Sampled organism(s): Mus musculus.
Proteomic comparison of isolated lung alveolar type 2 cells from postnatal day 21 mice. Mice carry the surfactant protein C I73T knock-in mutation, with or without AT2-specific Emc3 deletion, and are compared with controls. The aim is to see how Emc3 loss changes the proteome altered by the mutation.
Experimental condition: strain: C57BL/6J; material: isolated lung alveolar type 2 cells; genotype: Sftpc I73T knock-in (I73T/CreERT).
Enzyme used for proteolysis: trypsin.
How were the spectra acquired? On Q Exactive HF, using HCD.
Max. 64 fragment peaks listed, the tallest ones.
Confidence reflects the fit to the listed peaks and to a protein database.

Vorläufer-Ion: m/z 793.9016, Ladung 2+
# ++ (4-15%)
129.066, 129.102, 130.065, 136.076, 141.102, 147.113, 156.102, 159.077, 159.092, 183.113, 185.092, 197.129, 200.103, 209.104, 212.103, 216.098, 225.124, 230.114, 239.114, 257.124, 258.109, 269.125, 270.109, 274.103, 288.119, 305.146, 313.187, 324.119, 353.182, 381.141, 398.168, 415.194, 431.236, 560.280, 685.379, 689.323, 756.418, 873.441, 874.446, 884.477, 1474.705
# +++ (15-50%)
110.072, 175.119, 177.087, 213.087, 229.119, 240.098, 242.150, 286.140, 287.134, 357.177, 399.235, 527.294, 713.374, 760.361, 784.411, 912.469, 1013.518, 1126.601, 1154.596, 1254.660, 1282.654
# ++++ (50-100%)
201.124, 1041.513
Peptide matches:
* RLEQWAQELQQTG (99%)
PTMs: none; Formula: C68H107N21O23; Precursor mass error: +2.4 ppm; Intensity explained: 42%; Cleavages seen: 9 of 12; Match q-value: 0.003; Protein: Laminin subunit beta-2 (Lamb2, Q61292); Position in protein: 1211-1223; Protein's organism: Mus musculus; Observed mass: 1585.789 Da; Cleavage: one end was not made by the enzyme; Order not fixed by the main ion series: R1-E3, T12-G13
Fragment assignments: y2 = 177.087 | y3 = 305.146 | b3 = 399.235 | b4 = 527.294 | b5 = 713.374 | b6 = 784.411 | b7 = 912.469 | b8 = 1041.513 | b9 = 1154.596 | b10 = 1282.654 | y2-H2O = 159.077 | y3-H2O = 287.134 | y3-NH3 = 288.119 | y4-H2O = 415.194 | a5 = 685.379 | a6 = 756.418 | a7 = 884.477 | a8 = 1013.518 | a9 = 1126.601 | a10 = 1254.660 | immonium W = 159.092